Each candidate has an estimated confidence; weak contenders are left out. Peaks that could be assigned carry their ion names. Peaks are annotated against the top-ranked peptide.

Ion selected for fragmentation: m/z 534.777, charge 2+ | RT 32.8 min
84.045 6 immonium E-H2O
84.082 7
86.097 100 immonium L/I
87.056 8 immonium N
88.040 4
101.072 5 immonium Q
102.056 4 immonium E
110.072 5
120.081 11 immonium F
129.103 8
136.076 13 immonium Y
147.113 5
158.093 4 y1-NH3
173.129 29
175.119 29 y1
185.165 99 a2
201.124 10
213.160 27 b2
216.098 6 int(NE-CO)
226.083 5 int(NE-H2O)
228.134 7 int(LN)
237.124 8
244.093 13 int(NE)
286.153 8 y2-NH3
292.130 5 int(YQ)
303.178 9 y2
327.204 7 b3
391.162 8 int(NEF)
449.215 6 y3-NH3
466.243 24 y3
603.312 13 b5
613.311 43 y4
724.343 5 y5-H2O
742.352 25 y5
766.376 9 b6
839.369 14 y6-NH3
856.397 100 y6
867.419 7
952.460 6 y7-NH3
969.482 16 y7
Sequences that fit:
- VLNEFYQR (confidence 0.99)
Formula: C49H73N13O14
Matched intensity: 88%
Bond coverage: 7 of 7
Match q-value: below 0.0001
Order taken from the database: none

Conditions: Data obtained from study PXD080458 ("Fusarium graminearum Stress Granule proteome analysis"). Sample source (organism): Fusarium graminearum. Experimental condition: extract: stress granule-enriched fraction. The peptides come from proteins digested with trypsin. The data come from Q Exactive.